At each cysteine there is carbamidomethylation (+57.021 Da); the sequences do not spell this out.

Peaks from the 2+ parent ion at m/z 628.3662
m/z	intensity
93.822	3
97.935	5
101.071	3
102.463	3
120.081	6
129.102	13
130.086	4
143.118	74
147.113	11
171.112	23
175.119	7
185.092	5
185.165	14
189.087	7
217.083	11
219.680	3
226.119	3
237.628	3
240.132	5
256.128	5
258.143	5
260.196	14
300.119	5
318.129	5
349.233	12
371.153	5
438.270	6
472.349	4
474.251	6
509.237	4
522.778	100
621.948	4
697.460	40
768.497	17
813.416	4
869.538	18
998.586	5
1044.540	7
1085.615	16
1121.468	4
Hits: {"GISETAPQLVIK": "99%"}
Modified residues: none
Molecular formula: C56H98N14O18
Share of listed intensity explained: 61%
Backbone bonds with an ion: 8 of 11
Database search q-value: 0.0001
Species: Nematostella vectensis
Neutral mass: 1254.718 Da
Assignments:
101.071  imm. Q
129.102  y1-18
130.086  y1-17
143.118  a2
147.113  y1
171.112  b2
189.087  int SE-28
217.083  int SE
226.119  int PQ
240.132  b3-18
258.143  b3
260.196  y2
300.119  int SET-18
318.129  int SET
349.233  y6^2
438.270  int PQLV
472.349  y4
697.460  y6
768.497  y7
869.538  y8
998.586  y9
1085.615  y10

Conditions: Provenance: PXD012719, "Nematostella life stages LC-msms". Organism: Nematostella vectensis. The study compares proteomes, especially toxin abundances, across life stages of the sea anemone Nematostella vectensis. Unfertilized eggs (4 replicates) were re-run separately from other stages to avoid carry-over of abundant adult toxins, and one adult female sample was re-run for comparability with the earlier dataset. The digestion used trypsin. The instrument was Q Exactive, and the fragmentation method was HCD.